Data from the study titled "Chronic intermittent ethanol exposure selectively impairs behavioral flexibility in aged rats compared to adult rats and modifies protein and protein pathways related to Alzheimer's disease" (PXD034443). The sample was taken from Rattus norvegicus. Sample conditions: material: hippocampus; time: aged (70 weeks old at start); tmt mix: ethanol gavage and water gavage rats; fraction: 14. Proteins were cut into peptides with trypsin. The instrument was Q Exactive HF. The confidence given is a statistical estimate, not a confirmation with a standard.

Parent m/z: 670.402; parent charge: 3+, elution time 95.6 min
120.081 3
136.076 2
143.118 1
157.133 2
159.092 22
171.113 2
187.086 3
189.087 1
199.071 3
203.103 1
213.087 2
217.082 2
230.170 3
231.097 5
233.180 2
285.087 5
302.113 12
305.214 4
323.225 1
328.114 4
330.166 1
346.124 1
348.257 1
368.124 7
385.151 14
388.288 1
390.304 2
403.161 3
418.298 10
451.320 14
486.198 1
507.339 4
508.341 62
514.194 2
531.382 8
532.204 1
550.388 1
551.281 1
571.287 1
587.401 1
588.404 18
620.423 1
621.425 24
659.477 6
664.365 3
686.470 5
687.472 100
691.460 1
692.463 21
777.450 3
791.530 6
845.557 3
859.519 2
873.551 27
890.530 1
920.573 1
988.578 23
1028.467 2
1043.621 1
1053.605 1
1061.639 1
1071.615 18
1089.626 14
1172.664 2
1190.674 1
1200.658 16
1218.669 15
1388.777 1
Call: [+304.2071]-ILGVWDTEVALGK[+304.2071]
Match confidence: 99%
Chemical formula: C81[13C]14H155N17[15N]4O25; Calculated monoisotopic mass: 2008.1854 Da; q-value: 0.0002; Protein's organism: Rattus norvegicus; Residues the ladder does not order: none
Fragment ions: 143.12 -> int LG-CO | 159.09 -> Imm-W | 171.11 -> int LG | 189.09 -> int DT-CO | 199.07 -> int DT-H2O | 203.10 -> int TE-CO | 213.09 -> int TE-H2O | 217.08 -> int DT | 231.10 -> int TE | 302.11 -> int WD | 305.21 -> whole tag | 328.11 -> int DTE-H2O | 330.17 -> int TEV | 346.12 -> int DTE | 385.15 -> int WDT-H2O | 390.30 -> a1 | 403.16 -> int WDT | 418.30 -> b1 | 451.32 -> y1 | 508.34 -> y2 | 531.38 -> b2 | 532.20 -> int WDTE | 588.40 -> b3 | 621.43 -> y3 | 659.48 -> a4 | 687.47 -> b4 | 692.46 -> y4 | 791.53 -> y5 | 845.56 -> a5 | 873.55 -> b5 | 920.57 -> y6 | 988.58 -> b6 | 1071.62 -> b7-H2O | 1089.63 -> b7 | 1190.67 -> a8 | 1200.66 -> b8-H2O | 1218.67 -> b8 | 1388.78 -> b10